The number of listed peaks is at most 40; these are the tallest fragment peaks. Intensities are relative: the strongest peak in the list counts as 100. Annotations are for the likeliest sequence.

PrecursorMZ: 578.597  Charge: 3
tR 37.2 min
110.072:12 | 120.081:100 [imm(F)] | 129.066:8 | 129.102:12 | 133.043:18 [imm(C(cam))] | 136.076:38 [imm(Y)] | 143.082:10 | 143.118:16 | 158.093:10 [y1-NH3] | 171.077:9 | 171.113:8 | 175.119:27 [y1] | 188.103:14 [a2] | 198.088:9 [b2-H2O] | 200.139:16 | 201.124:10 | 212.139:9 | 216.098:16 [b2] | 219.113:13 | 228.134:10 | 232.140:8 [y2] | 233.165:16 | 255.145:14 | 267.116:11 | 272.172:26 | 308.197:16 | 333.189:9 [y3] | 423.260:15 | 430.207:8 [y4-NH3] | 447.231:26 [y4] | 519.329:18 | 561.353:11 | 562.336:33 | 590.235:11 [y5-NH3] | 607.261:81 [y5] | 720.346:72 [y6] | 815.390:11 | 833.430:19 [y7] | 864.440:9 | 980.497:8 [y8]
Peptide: NTYGTGC(cam)FLLC(cam)NTGR [confident, 99%]
Share of listed intensity explained: 60%
Protein: Glycerol kinase 2 (GK2, Q14410)
Protein positions: 277-291
Organism: Homo sapiens
Neutral mass: 1732.769 Da
Order not fixed by the main ion series: N1-T2, Y3-C7

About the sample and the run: The sample was obtained from Homo sapiens. Conditions of this sample: material: ejaculated spermatozoa. Cleavage enzyme: trypsin. The experiment used HCD for fragmentation.